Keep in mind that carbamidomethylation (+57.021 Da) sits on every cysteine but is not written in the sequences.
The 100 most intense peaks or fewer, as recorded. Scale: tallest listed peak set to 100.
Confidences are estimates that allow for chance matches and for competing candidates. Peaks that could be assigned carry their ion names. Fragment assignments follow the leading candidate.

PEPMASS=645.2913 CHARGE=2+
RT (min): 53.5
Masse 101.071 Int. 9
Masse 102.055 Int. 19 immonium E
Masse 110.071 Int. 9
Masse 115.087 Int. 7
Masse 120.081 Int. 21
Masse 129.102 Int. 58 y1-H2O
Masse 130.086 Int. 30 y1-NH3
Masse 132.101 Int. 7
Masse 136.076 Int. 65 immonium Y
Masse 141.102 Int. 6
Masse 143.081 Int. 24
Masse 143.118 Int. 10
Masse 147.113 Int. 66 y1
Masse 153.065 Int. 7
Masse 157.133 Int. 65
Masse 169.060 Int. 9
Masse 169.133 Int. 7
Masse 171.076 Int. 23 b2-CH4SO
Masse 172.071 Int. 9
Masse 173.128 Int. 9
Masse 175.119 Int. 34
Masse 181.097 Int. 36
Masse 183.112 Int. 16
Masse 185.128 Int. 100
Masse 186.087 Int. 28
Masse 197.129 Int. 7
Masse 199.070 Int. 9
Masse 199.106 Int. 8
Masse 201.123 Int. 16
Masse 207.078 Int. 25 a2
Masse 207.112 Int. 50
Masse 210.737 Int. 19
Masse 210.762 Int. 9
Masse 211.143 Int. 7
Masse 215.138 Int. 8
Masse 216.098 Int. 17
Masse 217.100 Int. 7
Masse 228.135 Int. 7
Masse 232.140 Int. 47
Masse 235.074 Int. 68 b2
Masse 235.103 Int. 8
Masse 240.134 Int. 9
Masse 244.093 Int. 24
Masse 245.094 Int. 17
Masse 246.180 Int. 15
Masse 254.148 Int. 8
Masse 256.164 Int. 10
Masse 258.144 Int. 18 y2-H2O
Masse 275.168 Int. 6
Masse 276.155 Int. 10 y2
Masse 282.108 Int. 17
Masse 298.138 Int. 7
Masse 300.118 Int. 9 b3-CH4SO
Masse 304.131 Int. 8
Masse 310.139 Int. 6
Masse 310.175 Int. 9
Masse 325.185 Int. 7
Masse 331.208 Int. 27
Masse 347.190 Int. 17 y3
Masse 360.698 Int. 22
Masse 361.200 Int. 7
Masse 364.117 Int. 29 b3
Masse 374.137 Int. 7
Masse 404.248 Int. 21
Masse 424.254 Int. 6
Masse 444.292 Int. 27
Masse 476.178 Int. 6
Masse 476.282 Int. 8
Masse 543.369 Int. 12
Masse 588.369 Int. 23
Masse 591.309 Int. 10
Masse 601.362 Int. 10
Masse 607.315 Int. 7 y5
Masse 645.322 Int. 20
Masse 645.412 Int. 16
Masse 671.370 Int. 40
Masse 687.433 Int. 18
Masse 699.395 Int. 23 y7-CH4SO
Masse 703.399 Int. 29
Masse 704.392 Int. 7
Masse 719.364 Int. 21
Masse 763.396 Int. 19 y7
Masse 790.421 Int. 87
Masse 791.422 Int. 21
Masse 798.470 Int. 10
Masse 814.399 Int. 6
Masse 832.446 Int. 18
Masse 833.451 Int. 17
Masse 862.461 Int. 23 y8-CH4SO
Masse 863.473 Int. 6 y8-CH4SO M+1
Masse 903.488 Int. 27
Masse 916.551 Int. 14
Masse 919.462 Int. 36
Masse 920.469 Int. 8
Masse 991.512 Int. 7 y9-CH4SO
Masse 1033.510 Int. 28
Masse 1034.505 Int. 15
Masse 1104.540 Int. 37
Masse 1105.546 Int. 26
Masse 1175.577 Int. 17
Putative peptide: M(ox)SEYGVM(ox)LAEK
Match confidence: 99%
Competing matches: none close
Precursor error: +0.1 ppm
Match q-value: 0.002
Observed mass: 1288.568 Da
Order not shown by the fragments: M1-S2, G5-V6, M7-L8
Probable second peptide in the scan: IAANESCVIVGR (2+), giving y1 175.119, b2 185.128, y2 232.140, b3 256.164, y3 331.208, y4 444.292, y6 703.399, y7 790.421, y8 919.462, y9 1033.510, y10 1104.540, y11 1175.577

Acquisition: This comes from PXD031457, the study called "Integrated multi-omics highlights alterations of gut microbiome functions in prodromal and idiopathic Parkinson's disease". The sample: organism: human gut metagenome; material: feces. Protein digestion was performed with trypsin. What were the spectra measured on? Q Exactive HF.